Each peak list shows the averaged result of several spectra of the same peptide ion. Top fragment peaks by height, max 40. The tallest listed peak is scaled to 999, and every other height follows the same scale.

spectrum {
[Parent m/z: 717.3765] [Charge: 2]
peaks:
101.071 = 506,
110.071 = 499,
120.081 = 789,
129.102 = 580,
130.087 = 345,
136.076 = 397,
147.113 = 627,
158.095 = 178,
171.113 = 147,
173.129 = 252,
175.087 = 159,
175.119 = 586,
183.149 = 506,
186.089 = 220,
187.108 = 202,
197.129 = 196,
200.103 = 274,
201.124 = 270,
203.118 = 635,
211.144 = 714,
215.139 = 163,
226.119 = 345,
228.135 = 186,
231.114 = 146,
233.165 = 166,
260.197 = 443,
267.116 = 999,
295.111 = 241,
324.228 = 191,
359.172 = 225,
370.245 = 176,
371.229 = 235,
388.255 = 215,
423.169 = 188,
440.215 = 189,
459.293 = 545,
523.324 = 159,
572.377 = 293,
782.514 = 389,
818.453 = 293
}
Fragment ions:
- 147.113: y1 +K
- 260.197: y2 +L
- 388.255: y3 +Q
- 459.293: y4 +A
- 572.377: y5 +L
- 782.514: y7 +PL
- 295.111: b2 +M(+15.99)F
- 423.169: b3 +Q
- 129.102: y1-H2O
- 130.087: y1-NH3
- 370.245: y3-H2O
- 371.229: y3-NH3
- 231.114: b2-CH4SO
- 359.172: b3-CH4SO
- 267.116: a2
- 324.228: int PLL
- 440.215: int DNPL
- 523.324: int PLLAQ
- 101.071: Imm-Q
- 120.081: Imm-F
Peptide call: M(+15.99)FQDNPLLAQLK (prob. 0.99)
Intensity explained: 54%
From protein: Exoribonuclease 2 (rnb, P30850)
Protein positions: 1-12
Protein's organism: Escherichia coli
Residues whose order the peaks leave open: M1-F2, D4-N5, P6-L7

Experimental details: Source organism: Escherichia coli. Tandem mass spectra were obtained by HCD.